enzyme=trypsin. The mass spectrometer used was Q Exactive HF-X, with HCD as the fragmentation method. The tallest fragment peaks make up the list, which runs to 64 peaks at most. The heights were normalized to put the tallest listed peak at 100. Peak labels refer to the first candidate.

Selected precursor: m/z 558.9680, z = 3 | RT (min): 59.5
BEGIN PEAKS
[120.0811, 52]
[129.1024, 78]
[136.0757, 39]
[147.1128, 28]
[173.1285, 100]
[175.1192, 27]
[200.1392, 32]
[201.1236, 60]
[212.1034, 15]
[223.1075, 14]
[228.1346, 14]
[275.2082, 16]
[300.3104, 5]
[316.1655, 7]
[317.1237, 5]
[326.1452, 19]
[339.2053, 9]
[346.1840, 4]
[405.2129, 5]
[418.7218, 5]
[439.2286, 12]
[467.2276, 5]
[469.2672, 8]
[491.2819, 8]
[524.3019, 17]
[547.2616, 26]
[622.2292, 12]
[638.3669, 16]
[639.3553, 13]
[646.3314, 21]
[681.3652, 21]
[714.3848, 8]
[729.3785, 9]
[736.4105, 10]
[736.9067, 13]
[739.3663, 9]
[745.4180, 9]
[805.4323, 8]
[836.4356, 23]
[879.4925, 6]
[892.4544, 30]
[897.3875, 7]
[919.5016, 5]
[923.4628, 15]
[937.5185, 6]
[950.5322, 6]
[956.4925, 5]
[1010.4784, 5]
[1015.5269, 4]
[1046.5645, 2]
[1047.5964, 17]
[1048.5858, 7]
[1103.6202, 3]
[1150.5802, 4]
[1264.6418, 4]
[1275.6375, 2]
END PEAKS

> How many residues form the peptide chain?
Residues: 15.

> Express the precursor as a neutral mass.
1673.882 Da, which is the difference m/z − 1.00728 multiplied by 3.

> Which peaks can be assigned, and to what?
173.1285  a2
129.1024  y1-H2O
201.1236  b2
120.0811  Imm-F
147.1128  y1
836.4356  y7
326.1452  internal PNN
275.2082  y2
923.4628  y8
639.3553  b6
439.2286  internal LPNN
729.3785  y13-NH3^2
316.1655  internal PFA
919.5016  b9-NH3
418.7218  y7^2
1150.5802  y10
1264.6418  y11

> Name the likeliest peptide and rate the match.
TVLPNNLSPFAMDKK [confident]